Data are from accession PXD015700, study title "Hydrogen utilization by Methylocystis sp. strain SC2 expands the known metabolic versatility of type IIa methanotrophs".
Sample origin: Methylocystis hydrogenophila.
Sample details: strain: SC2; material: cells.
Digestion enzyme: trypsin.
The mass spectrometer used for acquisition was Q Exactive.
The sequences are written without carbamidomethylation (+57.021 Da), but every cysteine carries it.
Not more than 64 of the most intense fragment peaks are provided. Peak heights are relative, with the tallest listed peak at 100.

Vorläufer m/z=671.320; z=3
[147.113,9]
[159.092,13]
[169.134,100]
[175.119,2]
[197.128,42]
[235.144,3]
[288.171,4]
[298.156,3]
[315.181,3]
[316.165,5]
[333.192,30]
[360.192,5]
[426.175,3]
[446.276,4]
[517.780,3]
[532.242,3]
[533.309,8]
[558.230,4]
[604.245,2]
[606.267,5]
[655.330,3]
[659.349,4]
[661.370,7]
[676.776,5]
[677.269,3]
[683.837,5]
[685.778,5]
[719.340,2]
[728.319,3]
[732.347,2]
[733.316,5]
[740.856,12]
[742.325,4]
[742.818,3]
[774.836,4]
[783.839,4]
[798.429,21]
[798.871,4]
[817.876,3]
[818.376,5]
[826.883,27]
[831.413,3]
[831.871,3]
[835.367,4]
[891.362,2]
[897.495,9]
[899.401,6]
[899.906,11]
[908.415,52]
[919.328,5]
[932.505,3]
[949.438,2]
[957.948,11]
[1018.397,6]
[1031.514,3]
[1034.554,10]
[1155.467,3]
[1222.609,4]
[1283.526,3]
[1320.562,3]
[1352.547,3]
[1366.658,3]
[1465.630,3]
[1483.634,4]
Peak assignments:
- y1, 147.113
- imm W, 159.092
- y2-H2O, 315.181
- y2-NH3, 316.165
- y2, 333.192
- b3, 360.192
- y3, 446.276
- y8++, 517.780
- b5, 532.242
- y4, 533.309
- b11++, 558.230
- y11++, 655.330
- y5, 661.370
- y12++, 683.837
- y13-NH3++, 732.347
- y13++, 740.856
- b15-H2O++, 774.836
- b15++, 783.839
- y6, 798.429
- y15-H2O++, 817.876
- y15-NH3++, 818.376
- y15++, 826.883
- b16-NH3++, 831.871
- y7, 897.495
- y8, 1034.554
- y10, 1222.609
- y12, 1366.658
Top hit: P[+15.9949]VFGDNGSGMHVHQSIWK
Chance of being right: 0.99
Elemental formula: C89H130N26O26S
Explained intensity: 39%
Observed mass: 2010.938 Da
Order taken from the database: P1-F3, G4-D5, G9-M10